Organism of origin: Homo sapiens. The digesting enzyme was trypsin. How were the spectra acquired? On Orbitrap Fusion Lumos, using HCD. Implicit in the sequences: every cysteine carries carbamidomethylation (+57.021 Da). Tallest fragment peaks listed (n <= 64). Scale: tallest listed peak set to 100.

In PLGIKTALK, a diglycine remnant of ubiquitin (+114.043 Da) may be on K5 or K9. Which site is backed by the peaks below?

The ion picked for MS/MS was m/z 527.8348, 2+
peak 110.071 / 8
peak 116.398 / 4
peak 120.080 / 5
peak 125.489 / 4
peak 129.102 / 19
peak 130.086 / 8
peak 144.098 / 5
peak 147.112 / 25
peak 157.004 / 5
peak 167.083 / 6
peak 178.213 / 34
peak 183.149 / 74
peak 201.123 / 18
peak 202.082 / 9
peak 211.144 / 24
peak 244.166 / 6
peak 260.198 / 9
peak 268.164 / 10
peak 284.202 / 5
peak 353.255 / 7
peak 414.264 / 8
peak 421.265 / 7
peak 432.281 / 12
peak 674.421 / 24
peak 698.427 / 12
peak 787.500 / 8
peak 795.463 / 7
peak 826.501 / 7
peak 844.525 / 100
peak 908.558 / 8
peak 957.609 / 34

The modification is assigned to K5: PLGIK[+114.0429]TALK. Modification at K5 explains y(1)+ at 147.112, y(2)+ at 260.198 and y(4)+ at 432.281; modification at K9 does not.

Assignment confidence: confident
Identified fragments: 129.102 is y(1)-H2O+; 130.086 is y(1)-NH3+; 147.112 is y(1)+; 183.149 is a(2)+; 211.144 is b(2)+; 260.198 is y(2)+; 268.164 is b(3)+; 432.281 is y(4)+; 674.421 is y(5)+; 787.500 is y(6)+; 795.463 is b(7)+; 844.525 is y(7)+; 908.558 is b(8)+; 957.609 is y(8)+